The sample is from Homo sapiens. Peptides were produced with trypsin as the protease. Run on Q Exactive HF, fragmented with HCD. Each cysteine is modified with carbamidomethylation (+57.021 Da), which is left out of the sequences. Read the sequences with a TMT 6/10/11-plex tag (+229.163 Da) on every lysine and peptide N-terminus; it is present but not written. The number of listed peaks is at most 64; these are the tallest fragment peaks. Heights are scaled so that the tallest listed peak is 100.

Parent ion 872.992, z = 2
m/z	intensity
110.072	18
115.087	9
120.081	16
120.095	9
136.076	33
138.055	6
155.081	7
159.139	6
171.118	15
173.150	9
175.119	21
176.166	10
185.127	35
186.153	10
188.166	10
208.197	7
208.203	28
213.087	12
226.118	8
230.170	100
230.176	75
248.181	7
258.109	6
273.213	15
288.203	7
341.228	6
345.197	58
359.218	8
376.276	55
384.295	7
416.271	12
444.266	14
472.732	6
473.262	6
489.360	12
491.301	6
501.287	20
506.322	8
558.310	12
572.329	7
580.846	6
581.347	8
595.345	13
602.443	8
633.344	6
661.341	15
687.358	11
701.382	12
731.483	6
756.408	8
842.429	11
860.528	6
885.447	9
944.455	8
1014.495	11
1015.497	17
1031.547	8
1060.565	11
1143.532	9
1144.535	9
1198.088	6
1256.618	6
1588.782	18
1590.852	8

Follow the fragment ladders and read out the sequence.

The uncharged mass of the precursor at m/z 872.992 (2+) is 1743.969 Da.

Reading from the C-terminal end, the y series starts at water plus a proton (19.018):
y1 376.276: +357.258 = K(+229.16)
y2 489.360: +113.084 = L/I
y3 602.443: +113.083 = L/I
y4 731.483: +129.040 = E
y5 860.528: +129.045 = E
From the final y ion to the full peptide (MH+): 884.45 = a stretch that the mass alone does not identify

The b ions, taken from the N-terminus, build up from a proton (1.007):
b1 345.197: +344.190 = D with the terminal +229.16
b2 444.266: +99.069 = V
b3 501.287: +57.021 = G
b4 558.310: +57.023 = G
b6 756.408: +198.098 = a gap consistent with P + T
b7 885.447: +129.039 = E
b8 1014.495: +129.048 = E
b9 1143.532: +129.037 = E
b10 1256.618: +113.086 = L/I
Step from the final b ion to the whole peptide (MH+ - H2O): 470.35 = a gap consistent with K(+229.16) + L/I

So far the sequence reads DVGG[198.098]EEELLK, with masses in place of the unread parts. L stands for leucine or isoleucine, which have the same mass.

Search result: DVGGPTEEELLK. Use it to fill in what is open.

198.098 Da is PT, whose residues add up to 198.100.
The whole peptide comes to 1743.966 Da, against 1743.969 measured.

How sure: 99%
Peak assignments: 230.170: tag ion | 345.197: b1 | 376.276: y1 | 416.271: a2 | 444.266: b2 | 489.360: y2 | 501.287: b3 | 558.310: b4 | 602.443: y3 | 731.483: y4 | 756.408: b6 | 860.528: y5 | 885.447: b7 | 1014.495: b8 | 1143.532: b9 | 1144.535: b9+i | 1256.618: b10